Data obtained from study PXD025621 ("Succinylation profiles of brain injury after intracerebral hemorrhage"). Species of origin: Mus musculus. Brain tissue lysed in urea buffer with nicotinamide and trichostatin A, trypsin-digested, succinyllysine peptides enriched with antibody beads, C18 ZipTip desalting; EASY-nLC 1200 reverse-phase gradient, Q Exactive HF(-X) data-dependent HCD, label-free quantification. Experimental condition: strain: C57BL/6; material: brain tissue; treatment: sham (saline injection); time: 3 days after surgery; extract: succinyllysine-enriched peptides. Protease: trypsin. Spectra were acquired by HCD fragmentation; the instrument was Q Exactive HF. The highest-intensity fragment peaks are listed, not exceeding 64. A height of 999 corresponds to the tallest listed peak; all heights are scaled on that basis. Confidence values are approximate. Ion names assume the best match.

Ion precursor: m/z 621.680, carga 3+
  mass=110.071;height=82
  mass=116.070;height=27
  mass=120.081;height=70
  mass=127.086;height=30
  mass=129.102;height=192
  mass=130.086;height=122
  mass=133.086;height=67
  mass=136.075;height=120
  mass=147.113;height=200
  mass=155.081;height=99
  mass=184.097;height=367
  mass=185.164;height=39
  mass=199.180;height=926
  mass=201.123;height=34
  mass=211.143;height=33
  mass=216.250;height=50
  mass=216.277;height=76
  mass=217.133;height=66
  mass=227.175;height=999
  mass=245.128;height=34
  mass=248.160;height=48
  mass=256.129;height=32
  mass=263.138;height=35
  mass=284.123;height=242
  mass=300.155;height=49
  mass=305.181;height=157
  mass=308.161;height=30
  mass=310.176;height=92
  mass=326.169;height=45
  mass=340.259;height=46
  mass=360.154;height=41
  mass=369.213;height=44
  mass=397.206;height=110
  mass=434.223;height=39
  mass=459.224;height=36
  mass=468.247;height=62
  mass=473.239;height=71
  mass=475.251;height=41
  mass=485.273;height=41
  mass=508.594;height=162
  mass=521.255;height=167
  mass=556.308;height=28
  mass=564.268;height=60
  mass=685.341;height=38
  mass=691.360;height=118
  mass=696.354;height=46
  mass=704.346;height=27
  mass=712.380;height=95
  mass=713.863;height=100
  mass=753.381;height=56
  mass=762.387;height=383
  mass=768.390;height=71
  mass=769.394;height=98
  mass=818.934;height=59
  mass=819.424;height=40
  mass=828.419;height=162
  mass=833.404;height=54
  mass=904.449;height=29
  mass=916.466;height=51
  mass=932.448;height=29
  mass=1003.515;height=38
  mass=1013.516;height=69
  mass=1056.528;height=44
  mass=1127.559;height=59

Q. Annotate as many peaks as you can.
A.
| m/z | ion |
|---|---|
| 147.113 | y1 +K |
| 248.160 | y2 +T |
| 305.181 | y3 +G |
| 434.223 | y4 +E |
| 521.255 | y5 +S |
| 691.360 | y7 +AV |
| 828.419 | y8 +H |
| 1056.528 | y9 +K(+100.02) |
| 1127.559 | y10 +A |
| 713.863 | y13++ +GEL |
| 762.387 | y14++ +P |
| 508.594 | y14+++ |
| 818.934 | y15++ +L |
| 227.175 | b2 +LL |
| 340.259 | b3 +L |
| 129.102 | y1-H2O |
| 130.086 | y1-NH3 |
| 116.070 | y2-NH3++ |
| 753.381 | y14-H2O++ |
| 199.180 | a2 |
| 127.086 | int(PG-CO) |
| 155.081 | int(PG) |
| 211.143 | int(LP) |
| 284.123 | int(PGE) |
| 300.155 | int(AK(+100.02)) |
| 397.206 | int(LPGE) |
| 468.247 | int(PGELA) |
| 696.354 | int(PGELAK(+100.02)) |
| 110.071 | immonium H |

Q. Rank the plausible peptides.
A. LLLPGELAK(+100.02)HAVSEGTK
Estimated probability: 0.99
Other candidates: none close